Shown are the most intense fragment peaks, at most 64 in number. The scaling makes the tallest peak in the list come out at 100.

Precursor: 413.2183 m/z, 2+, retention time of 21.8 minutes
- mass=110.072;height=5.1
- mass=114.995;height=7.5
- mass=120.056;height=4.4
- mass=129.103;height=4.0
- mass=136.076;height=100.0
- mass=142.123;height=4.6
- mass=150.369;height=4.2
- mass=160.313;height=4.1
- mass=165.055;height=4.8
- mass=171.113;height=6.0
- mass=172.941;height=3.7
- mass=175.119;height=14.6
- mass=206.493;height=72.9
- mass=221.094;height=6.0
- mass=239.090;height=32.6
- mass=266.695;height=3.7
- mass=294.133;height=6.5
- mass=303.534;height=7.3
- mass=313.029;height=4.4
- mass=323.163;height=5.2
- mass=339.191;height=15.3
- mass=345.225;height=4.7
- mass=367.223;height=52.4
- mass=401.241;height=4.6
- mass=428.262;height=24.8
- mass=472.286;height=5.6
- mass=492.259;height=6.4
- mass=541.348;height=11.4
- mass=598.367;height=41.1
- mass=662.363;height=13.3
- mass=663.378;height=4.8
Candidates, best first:
1. YGIM(ox)AVR (confidence 0.99)
Theoretical neutral mass: 824.4215 Da; Explained intensity: 46%; Backbone bonds with an ion: 5 of 6; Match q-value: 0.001; From protein: Thermosome subunit (PFDSM3638_09940, A0A5C0XS07); Residues whose order the peaks leave open: A5-V6
Assignments: [(136.076, "Y immonium"), (598.367, "y_6-CH4SO"), (428.262, "y_4-CH4SO"), (175.119, "y_1"), (662.363, "y_6"), (541.348, "y_5-CH4SO"), (492.259, "y_4"), (221.094, "b_2"), (345.225, "y_3")]

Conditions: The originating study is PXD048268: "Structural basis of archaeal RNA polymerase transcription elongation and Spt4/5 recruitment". Taxon: Pyrococcus furiosus. Sample conditions: strain: HisOnly; material: His-tag affinity eluate from cell lysate; genotype: plasmid expressing 6xHis-tag only; treatment: pulldown bait: His-tag only (control); time: 12 hours growth; medium: half-strength SME with yeast extract, peptone, pyruvate; setting: 95 °C, anaerobic. Proteolytic enzyme: trypsin. Spectra from Q Exactive HF.